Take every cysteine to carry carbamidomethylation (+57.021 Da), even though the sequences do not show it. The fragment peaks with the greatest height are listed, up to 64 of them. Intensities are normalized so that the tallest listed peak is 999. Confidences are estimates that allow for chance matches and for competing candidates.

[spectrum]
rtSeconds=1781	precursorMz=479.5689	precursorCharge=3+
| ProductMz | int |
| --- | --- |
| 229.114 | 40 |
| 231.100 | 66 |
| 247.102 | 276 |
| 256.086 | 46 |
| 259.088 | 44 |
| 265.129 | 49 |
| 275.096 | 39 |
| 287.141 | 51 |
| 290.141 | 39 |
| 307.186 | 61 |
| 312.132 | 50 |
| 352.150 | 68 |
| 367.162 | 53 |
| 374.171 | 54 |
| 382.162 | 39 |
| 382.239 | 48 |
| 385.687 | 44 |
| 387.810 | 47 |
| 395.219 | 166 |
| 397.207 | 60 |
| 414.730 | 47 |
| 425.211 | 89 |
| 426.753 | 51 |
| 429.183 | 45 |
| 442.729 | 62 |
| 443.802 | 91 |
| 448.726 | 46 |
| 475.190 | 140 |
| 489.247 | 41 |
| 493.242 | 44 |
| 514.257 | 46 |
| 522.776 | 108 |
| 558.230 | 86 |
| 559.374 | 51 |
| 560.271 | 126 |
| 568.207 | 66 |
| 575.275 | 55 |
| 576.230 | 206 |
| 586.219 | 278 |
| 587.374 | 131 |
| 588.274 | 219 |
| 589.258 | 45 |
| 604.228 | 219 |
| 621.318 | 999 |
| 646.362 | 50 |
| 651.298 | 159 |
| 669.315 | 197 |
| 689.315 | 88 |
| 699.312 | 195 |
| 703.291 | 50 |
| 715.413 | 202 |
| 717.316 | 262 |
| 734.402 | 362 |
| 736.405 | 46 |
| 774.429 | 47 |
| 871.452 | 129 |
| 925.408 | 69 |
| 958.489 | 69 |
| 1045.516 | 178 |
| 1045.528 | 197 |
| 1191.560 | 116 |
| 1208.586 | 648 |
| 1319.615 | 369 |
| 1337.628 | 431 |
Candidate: VEYSSHIPEFTK (confident, 99%)
Mods: none; Mass error: -9.4 ppm; Matched intensity: 49%; Backbone bonds with an ion: 8 of 11
Peaks accounted for: y5 (621.318); y10 (1208.586); y11 (1337.628); y11-H2O (1319.615); y6 (734.402); y11^2 (669.315); y9 (1045.528); y3 (395.219); YSSH internal (475.190); y7 (871.452); y10-NH3 (1191.560); SSHI internal (425.211); y8 (958.489); b6^2 (352.150); b3-H2O (374.171); b6 (703.291); y9-H2O^2 (514.257); b2 (229.114)

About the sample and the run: Protein cleavage by trypsin.